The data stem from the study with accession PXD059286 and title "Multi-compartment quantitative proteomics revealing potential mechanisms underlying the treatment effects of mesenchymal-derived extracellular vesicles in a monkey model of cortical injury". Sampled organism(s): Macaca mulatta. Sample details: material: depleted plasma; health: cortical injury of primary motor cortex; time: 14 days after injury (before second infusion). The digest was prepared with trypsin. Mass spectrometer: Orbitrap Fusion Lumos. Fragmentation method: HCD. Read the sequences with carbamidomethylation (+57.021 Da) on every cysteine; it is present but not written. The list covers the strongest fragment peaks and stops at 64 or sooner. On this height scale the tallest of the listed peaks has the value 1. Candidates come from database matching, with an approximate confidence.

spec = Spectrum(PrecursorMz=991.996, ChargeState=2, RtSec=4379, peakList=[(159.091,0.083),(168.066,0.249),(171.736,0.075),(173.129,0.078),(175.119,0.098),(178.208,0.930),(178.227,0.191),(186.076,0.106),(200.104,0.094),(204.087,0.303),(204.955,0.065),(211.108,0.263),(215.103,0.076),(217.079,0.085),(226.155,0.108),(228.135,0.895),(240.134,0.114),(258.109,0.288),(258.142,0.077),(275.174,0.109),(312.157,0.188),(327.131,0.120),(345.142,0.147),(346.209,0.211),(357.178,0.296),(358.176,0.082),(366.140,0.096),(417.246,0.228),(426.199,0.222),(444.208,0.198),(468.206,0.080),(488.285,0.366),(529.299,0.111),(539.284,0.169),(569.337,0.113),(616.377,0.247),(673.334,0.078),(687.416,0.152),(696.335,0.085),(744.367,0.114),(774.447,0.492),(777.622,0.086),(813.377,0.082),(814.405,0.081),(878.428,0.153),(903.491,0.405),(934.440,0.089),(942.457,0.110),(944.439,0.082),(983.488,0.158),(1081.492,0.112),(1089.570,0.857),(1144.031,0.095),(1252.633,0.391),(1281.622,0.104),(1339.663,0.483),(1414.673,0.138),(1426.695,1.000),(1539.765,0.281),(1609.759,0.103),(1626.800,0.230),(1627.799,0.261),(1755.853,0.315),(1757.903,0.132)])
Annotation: 275.174: y2 +QK, 346.209: y3 +A, 417.246: y4 +A, 488.285: y5 +A, 616.377: y6 +K, 687.416: y7 +A, 774.447: y8 +S, 903.491: y9 +E, 1089.570: y10 +W, 1252.633: y11 +Y, 1339.663: y12 +S, 1426.695: y13 +S, 1539.765: y14 +L, 1626.800: y15 +S, 1755.853: y16 +E, 878.428: y16^2+, 942.457: y17^2+ +Q, 228.135: b2 +VQ, 357.178: b3 +E, 444.208: b4 +S, 258.142: y2-NH3, 211.108: b2-NH3, 426.199: b4-H2O, 539.284: b5-H2O, 983.488: p-NH3^2+, 200.104: int(AQ), 258.109: int(QE), 327.131: int(QES-H2O), 345.142: int(QES), 159.091: W immonium, 1627.799: y15 isotope
Sequence: VQESLSSYWESAKAAAQK
How sure: confident
Mods: none
Share of listed intensity explained: 67%
Cleavages seen: 16 of 17
Observed mass: 1981.977 Da
Order taken from the database: Q17-K18